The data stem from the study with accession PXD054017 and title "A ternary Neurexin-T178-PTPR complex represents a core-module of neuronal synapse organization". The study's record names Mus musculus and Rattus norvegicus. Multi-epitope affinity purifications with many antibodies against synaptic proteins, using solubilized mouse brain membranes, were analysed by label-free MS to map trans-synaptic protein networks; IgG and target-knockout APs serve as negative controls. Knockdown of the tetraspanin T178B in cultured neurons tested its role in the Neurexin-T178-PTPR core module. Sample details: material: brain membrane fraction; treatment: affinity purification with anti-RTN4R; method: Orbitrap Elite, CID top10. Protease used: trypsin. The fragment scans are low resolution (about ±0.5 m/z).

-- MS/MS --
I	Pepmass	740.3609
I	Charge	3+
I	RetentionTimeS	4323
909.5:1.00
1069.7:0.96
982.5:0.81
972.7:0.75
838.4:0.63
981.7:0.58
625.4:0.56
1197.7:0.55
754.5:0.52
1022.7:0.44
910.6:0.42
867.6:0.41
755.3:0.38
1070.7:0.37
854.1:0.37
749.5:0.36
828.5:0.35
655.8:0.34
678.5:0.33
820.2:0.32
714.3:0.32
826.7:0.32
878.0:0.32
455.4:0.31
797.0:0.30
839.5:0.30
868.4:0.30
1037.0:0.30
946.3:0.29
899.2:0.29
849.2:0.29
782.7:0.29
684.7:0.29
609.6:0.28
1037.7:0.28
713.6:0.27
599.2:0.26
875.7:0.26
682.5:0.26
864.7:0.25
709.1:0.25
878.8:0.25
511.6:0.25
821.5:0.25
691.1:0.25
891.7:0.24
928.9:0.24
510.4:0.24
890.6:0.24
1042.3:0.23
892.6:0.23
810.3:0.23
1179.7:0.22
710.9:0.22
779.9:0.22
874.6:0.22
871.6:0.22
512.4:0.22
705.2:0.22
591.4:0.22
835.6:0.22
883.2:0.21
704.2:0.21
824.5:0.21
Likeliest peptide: [Carbamidomethyl]-SLSTYSAAALQSDLEDSLYK, probability 55%
Marked peaks:
510.4  y(4)
591.4  b(5)-H2O
625.4  y(5)
655.8  y(11)++
749.5  b(7)-H2O
754.5  y(6)
838.4  b(8)
839.5  b(8) isotope
867.6  y(7)
899.2  b(17)++
909.5  b(9)
910.6  b(9) isotope
981.7  y(18)++
982.5  y(8)
1022.7  b(10)
1037.0  b(19)++
1069.7  y(9)
1070.7  y(9) isotope
1197.7  y(10)